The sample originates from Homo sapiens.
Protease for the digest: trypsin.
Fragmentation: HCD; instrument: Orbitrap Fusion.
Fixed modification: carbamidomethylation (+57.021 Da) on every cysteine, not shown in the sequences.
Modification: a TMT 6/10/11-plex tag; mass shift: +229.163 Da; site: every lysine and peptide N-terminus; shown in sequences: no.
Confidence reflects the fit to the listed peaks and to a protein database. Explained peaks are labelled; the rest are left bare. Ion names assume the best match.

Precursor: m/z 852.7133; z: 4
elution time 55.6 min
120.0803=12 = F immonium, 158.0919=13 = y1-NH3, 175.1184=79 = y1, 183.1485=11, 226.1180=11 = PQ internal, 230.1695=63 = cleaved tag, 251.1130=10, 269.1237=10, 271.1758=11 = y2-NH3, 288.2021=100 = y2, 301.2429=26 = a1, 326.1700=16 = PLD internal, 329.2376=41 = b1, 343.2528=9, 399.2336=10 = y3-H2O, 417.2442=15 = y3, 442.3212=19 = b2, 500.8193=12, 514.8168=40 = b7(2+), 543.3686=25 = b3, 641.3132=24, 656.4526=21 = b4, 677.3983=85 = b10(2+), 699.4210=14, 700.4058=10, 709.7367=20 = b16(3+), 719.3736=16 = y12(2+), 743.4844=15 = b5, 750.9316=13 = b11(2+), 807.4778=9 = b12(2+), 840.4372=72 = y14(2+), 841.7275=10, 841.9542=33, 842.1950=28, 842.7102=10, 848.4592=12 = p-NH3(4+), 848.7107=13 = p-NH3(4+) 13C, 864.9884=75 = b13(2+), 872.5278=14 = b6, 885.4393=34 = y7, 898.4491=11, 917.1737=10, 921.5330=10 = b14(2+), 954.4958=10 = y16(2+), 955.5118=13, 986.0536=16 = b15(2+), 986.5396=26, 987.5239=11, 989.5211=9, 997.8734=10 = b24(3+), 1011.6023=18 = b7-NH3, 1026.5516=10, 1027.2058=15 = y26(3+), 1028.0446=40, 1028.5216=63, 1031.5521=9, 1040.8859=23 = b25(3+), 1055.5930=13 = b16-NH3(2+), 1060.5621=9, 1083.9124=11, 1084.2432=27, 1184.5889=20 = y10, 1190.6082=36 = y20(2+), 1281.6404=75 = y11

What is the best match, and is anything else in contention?
VLTLSERPLDFLDLERPPTTPQNEEIR
Reliability: 99%